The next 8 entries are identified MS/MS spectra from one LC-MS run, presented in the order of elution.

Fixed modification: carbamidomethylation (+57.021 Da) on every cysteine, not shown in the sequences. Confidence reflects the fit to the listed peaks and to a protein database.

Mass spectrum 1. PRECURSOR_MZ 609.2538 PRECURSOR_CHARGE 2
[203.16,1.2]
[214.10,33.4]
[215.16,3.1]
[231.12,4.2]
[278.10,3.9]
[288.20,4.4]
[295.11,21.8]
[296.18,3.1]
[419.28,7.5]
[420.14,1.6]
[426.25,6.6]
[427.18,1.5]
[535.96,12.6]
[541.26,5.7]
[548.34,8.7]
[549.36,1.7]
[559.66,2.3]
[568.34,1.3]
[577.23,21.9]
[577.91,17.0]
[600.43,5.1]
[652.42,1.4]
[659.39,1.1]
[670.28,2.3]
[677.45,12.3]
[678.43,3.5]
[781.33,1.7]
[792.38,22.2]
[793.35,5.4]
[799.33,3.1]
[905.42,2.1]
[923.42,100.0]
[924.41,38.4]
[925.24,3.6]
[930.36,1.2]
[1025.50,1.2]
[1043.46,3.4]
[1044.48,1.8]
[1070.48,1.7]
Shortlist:
#1 FM[Oxidation]MDEEMLR | secure
PTMs: oxidation on M2
Matched intensity: 75%
Bonds covered: 8 of 8
Labelled peaks:
923.42  y7
924.41  y7 isotope
792.38  y6
295.11  b2
535.96  y8^2+
677.45  y5
548.34  y4
419.28  y3
426.25  b3
541.26  b4
793.35  y6 isotope
600.43  p-18^2+
288.20  y2
278.10  b2-17
678.43  y5 isotope
1043.46  b8
799.33  b6
670.28  b5
905.42  y7-18
1044.48  b8 isotope
549.36  y4 isotope
781.33  b6-18
420.14  y3 isotope
427.18  b3 isotope
930.36  b7
659.39  y5-18

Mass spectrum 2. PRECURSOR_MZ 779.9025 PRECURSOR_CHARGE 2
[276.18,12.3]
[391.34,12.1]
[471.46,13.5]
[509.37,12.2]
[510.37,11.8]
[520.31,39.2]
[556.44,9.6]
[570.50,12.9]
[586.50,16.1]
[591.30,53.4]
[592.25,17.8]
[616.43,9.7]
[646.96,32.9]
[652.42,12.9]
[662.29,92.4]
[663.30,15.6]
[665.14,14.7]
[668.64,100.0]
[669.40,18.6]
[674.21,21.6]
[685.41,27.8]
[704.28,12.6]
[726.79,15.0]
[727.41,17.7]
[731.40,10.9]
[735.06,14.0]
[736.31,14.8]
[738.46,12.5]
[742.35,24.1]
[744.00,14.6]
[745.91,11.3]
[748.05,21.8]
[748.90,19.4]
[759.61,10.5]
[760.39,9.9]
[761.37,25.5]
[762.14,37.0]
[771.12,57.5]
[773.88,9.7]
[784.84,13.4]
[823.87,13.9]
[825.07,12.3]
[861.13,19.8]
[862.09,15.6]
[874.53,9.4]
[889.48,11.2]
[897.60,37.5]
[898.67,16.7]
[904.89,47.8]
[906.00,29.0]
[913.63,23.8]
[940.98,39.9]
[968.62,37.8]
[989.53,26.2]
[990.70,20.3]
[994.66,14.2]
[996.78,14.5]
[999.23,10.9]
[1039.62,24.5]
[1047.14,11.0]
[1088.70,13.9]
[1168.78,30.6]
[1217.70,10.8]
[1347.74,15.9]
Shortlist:
#1 VLEEVDVIAAEDTR | secure
PTMs: none
Matched intensity: 40%
Bonds covered: 9 of 13
Source protein: Ribosomal RNA small subunit methyltransferase I (rsmI, A0AAC9QRT9)
Species: Eubacterium limosum
Labelled peaks:
662.29  y6
771.12  p-18^2+
591.30  y5
520.31  y4
968.62  b9
897.60  b8
1168.78  b11
685.41  b6
989.53  y9
1039.62  b10
990.70  y9 isotope
592.25  y5 isotope
898.67  b8 isotope
663.30  y6 isotope
1088.70  y10
570.50  b5
276.18  y2
391.34  y3
1217.70  y11
874.53  y8

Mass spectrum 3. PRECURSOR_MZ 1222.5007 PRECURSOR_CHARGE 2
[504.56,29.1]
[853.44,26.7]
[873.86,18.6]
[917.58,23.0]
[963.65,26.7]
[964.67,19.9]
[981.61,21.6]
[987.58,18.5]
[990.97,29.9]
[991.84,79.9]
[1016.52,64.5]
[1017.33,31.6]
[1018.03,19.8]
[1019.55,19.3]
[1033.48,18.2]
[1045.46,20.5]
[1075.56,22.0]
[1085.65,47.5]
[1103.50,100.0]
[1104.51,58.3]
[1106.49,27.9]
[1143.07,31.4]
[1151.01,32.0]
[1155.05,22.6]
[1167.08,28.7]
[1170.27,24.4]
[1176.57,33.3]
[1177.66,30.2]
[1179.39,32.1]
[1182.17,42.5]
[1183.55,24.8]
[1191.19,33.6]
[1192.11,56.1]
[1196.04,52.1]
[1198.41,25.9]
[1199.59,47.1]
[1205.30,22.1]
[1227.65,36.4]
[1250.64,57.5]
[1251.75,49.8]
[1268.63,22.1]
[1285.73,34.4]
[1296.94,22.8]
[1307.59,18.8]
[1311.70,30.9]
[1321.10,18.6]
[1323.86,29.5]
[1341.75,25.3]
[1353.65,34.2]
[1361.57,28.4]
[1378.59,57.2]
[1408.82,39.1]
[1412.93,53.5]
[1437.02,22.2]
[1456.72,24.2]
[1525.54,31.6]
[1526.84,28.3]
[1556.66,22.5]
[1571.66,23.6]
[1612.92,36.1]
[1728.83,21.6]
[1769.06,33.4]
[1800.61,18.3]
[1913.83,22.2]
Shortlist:
#1 LCEEGENSFQFSYEDDM[Oxidation]SIK | probable
PTMs: oxidation on M17
Matched intensity: 30%
Bonds covered: 7 of 19
Labelled peaks:
1103.50  y9
1016.52  y8
1104.51  y9 isotope
1250.64  y10
1378.59  y11
1251.75  y10 isotope
1612.92  y13
1176.57  b10-18
1525.54  y12
1017.33  y8 isotope
1177.66  b10-18 isotope
1361.57  y11-17
853.44  y7
1341.75  b11

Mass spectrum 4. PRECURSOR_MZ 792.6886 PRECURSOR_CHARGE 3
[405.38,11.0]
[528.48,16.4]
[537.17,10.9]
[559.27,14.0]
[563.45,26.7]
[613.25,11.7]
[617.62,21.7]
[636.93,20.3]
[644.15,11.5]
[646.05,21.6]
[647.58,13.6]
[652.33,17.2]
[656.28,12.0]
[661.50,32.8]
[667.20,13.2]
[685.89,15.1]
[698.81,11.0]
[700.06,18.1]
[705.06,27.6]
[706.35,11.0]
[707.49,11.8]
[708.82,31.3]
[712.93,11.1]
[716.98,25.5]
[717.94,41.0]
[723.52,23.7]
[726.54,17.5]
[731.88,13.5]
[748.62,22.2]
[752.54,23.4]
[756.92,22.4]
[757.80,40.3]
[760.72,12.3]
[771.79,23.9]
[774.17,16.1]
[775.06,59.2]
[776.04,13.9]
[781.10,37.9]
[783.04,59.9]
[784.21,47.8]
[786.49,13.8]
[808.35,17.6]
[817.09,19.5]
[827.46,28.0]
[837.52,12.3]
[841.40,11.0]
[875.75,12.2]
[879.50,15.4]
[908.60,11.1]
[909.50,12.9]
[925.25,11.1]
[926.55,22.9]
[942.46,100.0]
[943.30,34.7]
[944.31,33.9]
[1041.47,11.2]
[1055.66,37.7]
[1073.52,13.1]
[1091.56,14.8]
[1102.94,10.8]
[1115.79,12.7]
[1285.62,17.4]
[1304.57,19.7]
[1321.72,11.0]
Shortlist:
#1 EDYLHQSAFDDIDTYSSLEK | secure
PTMs: none
Matched intensity: 34%
Bonds covered: 9 of 19
Source protein: V-type ATP synthase alpha chain (atpA, A0AAC9W591)
Species: Eubacterium limosum
Labelled peaks:
942.46  y8
717.94  b12^2+
1055.66  y9
943.30  y8 isotope
661.50  b11^2+
827.46  y7
563.45  y5
716.98  y12^2+
752.54  y13^2+
817.09  b14-18^2+
726.54  y6
1285.62  y11
528.48  y9^2+
1091.56  b9
786.49  b6
1073.52  b9-18
1321.72  b11

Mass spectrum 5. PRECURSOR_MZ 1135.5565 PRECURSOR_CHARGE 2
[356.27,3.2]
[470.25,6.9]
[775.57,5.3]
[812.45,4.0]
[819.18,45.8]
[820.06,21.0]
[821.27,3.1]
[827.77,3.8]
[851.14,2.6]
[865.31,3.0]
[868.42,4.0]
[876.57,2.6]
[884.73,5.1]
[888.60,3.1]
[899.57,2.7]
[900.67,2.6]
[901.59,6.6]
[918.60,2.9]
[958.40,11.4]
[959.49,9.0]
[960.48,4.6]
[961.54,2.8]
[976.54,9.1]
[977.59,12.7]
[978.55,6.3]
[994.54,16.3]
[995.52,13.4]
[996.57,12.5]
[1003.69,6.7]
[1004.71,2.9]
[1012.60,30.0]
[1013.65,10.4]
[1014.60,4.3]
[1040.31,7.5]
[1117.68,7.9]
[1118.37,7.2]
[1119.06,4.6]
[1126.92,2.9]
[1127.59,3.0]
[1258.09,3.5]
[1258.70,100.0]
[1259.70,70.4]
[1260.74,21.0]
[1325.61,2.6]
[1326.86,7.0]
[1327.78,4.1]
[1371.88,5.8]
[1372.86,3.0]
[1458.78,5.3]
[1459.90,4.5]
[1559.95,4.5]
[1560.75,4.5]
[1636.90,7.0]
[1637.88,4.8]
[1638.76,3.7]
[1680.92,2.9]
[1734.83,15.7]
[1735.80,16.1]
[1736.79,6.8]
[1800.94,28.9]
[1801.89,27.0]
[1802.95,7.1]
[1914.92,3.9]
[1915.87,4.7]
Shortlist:
#1 NQLNPGSTSIPSADINAADAWK | secure
PTMs: none
Matched intensity: 59%
Bonds covered: 10 of 21
Labelled peaks:
1258.70  y12
1259.70  y12 isotope
1012.60  b10
1800.94  y18
1801.89  y18 isotope
994.54  b10-18
1735.80  b18-17 isotope
1734.83  b18-17
958.40  y19^2+
1013.65  b10 isotope
470.25  b4
1003.69  y9
1371.88  y13
775.57  y7
1458.78  y14
1915.87  y19 isotope
1560.75  y15 isotope
1459.90  y14 isotope
1559.95  y15
812.45  b8
1914.92  y19
356.27  b3
888.60  y8
1372.86  y13 isotope
1004.71  y9 isotope
1680.92  b17
899.57  b9

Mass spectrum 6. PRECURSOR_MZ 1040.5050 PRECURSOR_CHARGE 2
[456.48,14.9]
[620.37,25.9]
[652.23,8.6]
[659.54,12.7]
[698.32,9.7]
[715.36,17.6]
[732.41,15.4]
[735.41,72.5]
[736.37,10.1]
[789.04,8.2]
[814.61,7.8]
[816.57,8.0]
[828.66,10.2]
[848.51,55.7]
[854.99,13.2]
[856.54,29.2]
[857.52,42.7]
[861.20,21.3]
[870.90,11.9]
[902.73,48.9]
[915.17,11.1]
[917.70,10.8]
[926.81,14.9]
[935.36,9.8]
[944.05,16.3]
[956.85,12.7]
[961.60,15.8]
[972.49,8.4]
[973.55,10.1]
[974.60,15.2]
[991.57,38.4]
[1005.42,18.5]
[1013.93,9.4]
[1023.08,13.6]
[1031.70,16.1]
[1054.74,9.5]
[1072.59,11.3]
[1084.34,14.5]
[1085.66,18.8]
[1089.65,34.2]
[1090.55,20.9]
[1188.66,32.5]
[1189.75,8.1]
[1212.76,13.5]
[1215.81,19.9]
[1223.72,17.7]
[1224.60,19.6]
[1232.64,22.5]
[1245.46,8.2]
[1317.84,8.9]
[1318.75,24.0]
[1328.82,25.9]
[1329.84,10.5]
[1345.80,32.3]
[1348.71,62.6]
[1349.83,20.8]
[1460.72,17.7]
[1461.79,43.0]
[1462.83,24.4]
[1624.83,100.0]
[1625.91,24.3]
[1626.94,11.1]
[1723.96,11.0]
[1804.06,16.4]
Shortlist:
#1 NNQVYLCVQLLDTQEDK | secure
PTMs: only the fixed ones
Matched intensity: 61%
Bonds covered: 11 of 16
Source protein: Polyphosphate kinase (ppk, A0ABT5UNV0)
Species: Eubacterium limosum
Labelled peaks:
1624.83  y13
735.41  y6
1348.71  y11
848.51  y7
1461.79  y12
991.57  b8
1089.65  y9
1188.66  y10
1345.80  b11
620.37  y5
1328.82  b11-17
1462.83  y12 isotope
1625.91  y13 isotope
1232.64  b10
1090.55  y9 isotope
1349.83  y11 isotope
1460.72  b12
715.36  b6-17
1031.70  p-18^2+
961.60  y8
732.41  b6
974.60  b8-17 or y16-18^2+
926.81  y15^2+
1072.59  y9-17
1723.96  y14
917.70  y15-18^2+
1329.84  b11-17 isotope
973.55  b8-18
736.37  y6 isotope
1189.75  y10 isotope

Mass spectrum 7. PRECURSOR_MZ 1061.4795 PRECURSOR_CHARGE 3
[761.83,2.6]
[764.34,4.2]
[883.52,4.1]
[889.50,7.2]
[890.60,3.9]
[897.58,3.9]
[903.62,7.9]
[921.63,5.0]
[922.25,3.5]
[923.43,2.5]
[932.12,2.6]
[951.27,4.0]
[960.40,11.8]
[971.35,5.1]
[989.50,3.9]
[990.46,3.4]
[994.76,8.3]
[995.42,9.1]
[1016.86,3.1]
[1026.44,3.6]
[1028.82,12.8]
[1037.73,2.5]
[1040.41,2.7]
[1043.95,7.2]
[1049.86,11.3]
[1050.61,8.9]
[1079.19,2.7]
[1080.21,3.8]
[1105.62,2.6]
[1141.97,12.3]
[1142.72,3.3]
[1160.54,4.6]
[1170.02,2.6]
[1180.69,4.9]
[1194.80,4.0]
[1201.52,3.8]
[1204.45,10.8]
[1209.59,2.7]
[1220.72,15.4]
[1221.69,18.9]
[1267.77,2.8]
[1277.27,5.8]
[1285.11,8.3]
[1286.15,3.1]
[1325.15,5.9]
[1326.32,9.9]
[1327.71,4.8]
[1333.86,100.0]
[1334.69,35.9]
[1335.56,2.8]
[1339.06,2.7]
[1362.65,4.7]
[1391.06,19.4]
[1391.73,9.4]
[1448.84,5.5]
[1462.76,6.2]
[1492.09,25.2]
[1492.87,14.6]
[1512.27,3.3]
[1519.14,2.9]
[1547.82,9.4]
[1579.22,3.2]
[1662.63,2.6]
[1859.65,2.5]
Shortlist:
#1 VTSDNPEGTYEALTQYGHDLVQDCIDNK | probable
PTMs: only the fixed ones
Matched intensity: 41%
Bonds covered: 11 of 27
Source protein: Chaperone protein ClpB (clpB, A0ABT5UIP6)
Species: Eubacterium limosum
Labelled peaks:
1333.86  y23^2+
1492.09  y26^2+
1391.06  y24^2+
1220.72  y21^2+
1028.82  y27^3+
1141.97  y19^2+
995.42  y17^2+
1285.11  y22^2+
903.62  y15^2+
764.34  y6
1267.77  b23^2+

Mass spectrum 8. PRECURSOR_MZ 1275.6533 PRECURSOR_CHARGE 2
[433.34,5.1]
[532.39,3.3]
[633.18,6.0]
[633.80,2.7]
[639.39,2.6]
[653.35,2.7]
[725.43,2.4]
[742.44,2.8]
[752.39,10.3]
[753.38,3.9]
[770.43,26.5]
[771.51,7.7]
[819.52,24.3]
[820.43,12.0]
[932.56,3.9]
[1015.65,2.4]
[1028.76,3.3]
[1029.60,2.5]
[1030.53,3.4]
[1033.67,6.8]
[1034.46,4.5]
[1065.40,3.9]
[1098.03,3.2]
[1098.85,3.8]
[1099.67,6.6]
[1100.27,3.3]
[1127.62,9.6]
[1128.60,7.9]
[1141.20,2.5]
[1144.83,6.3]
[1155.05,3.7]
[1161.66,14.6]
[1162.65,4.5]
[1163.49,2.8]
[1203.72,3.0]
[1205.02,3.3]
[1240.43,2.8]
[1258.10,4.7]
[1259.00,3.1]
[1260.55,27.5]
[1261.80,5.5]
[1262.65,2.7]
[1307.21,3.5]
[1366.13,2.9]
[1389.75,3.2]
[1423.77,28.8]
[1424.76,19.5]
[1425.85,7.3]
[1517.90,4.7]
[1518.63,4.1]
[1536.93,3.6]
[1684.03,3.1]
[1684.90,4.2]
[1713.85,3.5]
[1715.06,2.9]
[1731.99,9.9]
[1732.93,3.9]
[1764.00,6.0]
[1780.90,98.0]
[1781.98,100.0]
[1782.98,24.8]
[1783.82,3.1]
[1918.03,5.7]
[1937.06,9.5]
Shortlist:
#1 EILEEGVPFIYVQTIGETVEER | secure
PTMs: none
Matched intensity: 76%
Bonds covered: 14 of 21
Labelled peaks:
1781.98  y15 isotope
1780.90  y15
1423.77  y12
1260.55  y11
770.43  b7
819.52  y7
1424.76  y12 isotope
1161.66  y10
820.43  y7 isotope
752.39  b7-18
1731.99  b15
1127.62  b10
1937.06  y17
1128.60  b10 isotope
771.51  b7 isotope
1099.67  a10
1764.00  y15-17
1918.03  b17
433.34  y3
1517.90  b13
1162.65  y10 isotope
932.56  y8
1732.93  b15 isotope
1536.93  y13
532.39  y4
1389.75  b12
1098.03  y19^2+
1684.03  y14
742.44  a7
653.35  b6-18
1015.65  y9-18

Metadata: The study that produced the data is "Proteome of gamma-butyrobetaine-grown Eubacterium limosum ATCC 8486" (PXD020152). The biological source of the sample is Eubacterium limosum. Cells lysed (RIPA, urea/thiourea), TCA precipitated, reduced, alkylated, trypsin digested; online 2D LC (high-pH C18 in 8 fractions, then low-pH C18) on Orbitrap Fusion, data-dependent MS/MS. Cleavage enzyme: trypsin. The peptides were measured on Orbitrap Fusion. Low-resolution MS/MS; allow 0.5 m/z on fragment masses.